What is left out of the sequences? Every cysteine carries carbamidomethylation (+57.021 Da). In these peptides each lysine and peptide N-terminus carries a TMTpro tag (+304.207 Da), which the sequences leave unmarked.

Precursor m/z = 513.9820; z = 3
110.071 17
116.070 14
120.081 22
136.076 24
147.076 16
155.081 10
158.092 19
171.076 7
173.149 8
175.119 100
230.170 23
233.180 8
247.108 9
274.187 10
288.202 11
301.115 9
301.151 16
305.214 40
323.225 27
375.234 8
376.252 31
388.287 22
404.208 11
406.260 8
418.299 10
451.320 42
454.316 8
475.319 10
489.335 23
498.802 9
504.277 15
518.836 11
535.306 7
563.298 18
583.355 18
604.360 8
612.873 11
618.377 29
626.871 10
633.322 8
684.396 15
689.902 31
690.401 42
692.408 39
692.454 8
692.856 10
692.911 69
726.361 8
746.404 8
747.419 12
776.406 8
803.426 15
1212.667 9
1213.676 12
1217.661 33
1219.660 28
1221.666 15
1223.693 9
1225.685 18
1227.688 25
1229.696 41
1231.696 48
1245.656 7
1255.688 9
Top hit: KGIEESLR
Reliability: 0.99
Modifications: only the fixed ones
Calculated monoisotopic mass: 1538.9277 Da
Mass error: -2.3 ppm
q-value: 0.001
Protein: Hydroxyacyl-coenzyme A dehydrogenase, mitochondrial (HADH, Q16836)
Organism: Homo sapiens
Observed mass: 1538.924 Da
Fragment matches: 175.119 y1, 288.202 y2, 375.234 y3, 504.277 y4, 633.322 y5, 746.404 y6, 803.426 y7, 454.316 b3^2+, 518.836 b4^2+, 583.355 b5^2+, 626.871 b6^2+, 158.092 y1-NH3, 305.214 tag ion

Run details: Sample organism: Homo sapiens. Digestion enzyme: trypsin. How were the spectra acquired? On Orbitrap Exploris 480, using HCD.